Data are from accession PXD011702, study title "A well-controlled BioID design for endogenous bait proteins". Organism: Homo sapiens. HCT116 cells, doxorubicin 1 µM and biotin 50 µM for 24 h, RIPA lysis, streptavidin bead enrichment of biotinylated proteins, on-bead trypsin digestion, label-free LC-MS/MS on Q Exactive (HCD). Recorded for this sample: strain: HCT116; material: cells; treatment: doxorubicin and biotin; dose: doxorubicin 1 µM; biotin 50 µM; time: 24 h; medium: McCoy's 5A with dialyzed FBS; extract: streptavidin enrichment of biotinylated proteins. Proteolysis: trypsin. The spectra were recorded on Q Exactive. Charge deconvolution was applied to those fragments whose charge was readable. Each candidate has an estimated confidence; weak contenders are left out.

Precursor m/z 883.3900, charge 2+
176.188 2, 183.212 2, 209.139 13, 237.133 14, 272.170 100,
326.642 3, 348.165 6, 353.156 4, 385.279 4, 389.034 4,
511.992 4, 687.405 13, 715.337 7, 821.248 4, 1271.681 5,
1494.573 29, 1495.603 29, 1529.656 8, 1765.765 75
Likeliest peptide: HVEASGGSGPGDSGPSDPR
Certainty: 60%
Not ruled out: none found
Assignments: 272.170 [y2] | 1765.765 [precursor] | 237.133 [b2] | 209.139 [a2] | 1529.656 [y17] | 715.337 [y7] | 348.165 [b3-H2O]